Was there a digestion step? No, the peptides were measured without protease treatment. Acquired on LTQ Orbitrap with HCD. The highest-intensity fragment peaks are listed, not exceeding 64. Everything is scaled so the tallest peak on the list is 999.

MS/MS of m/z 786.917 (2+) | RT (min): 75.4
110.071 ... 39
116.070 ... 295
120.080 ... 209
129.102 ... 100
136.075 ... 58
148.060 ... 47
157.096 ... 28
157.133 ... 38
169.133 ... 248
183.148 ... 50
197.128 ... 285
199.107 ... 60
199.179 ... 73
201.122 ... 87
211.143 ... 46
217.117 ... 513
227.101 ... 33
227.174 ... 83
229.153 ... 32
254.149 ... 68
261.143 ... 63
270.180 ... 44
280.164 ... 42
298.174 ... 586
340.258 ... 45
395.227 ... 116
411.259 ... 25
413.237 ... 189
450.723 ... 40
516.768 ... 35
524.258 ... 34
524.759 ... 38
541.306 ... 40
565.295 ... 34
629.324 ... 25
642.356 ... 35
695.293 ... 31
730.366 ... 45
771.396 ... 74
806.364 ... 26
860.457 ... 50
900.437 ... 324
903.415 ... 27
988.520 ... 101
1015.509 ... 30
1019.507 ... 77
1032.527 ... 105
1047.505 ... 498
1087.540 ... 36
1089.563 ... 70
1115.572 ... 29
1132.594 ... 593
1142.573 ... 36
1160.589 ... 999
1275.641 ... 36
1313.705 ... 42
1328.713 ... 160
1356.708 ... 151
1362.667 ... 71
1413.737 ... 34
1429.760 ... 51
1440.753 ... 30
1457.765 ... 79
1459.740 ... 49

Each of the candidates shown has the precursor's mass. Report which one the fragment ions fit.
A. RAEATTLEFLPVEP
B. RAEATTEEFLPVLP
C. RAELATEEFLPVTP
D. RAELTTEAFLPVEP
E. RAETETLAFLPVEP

Choice C (RAELATEEFLPVTP).

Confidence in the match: secure
Fragment matches:
- 116.070: y_1 +P
- 217.117: y_2 +T
- 413.237: y_4 +PV
- 1032.527: y_9
- 541.306: b_5
- 642.356: b_6 +T
- 771.396: b_7 +E
- 900.437: b_8 +E
- 450.723: b_8²⁺
- 1047.505: b_9 +F
- 524.258: b_9²⁺
- 1160.589: b_10 +L
- 629.324: b_11²⁺ +P
- 1356.708: b_12 +V
- 1457.765: b_13 +T
- 199.107: y_2-H2O
- 298.174: y_3-H2O
- 395.227: y_4-H2O
- 1142.573: b_10-H2O
- 1019.507: a_9
- 1132.594: a_10
- 1328.713: a_12
- 1429.760: a_13
- 169.133: int. PV-CO
- 183.148: int. LP-CO
- 197.128: int. PV
- 201.122: int. VT
- 211.143: int. LP
- 411.259: int. LPVT
- 120.080: imm F
- 524.759: b_9²⁺ M+1